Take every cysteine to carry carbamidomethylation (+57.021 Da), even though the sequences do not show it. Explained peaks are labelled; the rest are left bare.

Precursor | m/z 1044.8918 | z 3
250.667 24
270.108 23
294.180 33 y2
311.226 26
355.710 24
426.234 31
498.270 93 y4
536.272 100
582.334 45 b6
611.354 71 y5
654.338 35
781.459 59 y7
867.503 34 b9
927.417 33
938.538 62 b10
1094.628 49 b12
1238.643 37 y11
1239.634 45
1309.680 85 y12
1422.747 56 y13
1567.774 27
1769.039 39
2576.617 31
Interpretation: RTGPAVATLAGVSEAESLIADNEVAVIGFFK [highly likely, 90%]
Modified residues: none | Molecular formula: C140H226N36O45 | Share of listed intensity explained: 59% | Backbone bonds with an ion: 11 of 30 | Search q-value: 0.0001 | From protein: Protein disulfide-isomerase (P4HB, A0A671TNP4) | Species: Sparus aurata

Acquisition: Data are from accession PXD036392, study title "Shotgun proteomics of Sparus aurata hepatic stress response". Organism(s): Sparus aurata. Experimental condition: material: liver; trial: net handling; time: 45 days. Enzymatic digestion was performed using trypsin. For these measurements the instrument was Q Exactive.